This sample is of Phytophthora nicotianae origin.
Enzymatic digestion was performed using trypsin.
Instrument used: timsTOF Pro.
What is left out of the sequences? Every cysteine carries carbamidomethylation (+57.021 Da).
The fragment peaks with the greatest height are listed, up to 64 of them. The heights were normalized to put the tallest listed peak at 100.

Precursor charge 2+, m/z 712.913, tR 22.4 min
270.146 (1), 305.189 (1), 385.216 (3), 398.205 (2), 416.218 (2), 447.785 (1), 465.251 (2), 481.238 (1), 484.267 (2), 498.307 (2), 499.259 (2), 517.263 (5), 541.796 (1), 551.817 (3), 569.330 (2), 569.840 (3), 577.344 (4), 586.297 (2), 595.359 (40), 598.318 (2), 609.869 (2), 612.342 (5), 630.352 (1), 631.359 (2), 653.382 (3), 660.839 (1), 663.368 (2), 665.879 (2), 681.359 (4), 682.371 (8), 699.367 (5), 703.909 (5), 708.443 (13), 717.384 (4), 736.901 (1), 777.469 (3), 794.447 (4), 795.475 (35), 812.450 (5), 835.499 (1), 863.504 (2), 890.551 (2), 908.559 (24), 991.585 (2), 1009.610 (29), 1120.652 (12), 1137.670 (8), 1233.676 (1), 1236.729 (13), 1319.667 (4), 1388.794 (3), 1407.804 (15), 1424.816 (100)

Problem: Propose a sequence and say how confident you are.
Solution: TSVQTLSIPITHK - 99%

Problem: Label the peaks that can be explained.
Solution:
  385.216 y3
  498.307 y4
  595.359 y5
  708.443 y6
  795.475 y7
  908.559 y8
  1009.610 y9
  1137.670 y10
  569.330 y10 2+
  1236.729 y11
  416.218 b4
  517.263 b5
  630.352 b6
  717.384 b7
  577.344 y5-H2O
  777.469 y7-H2O
  890.551 y8-H2O
  991.585 y9-H2O
  1120.652 y10-NH3
  609.869 y11-H2O 2+
  653.382 y12-H2O 2+
  270.146 b3-H2O
  398.205 b4-H2O
  499.259 b5-H2O
  612.342 b6-H2O
  699.367 b7-H2O
  812.450 b8-H2O
  703.909 precursor-H2O 2+
  1424.816 precursor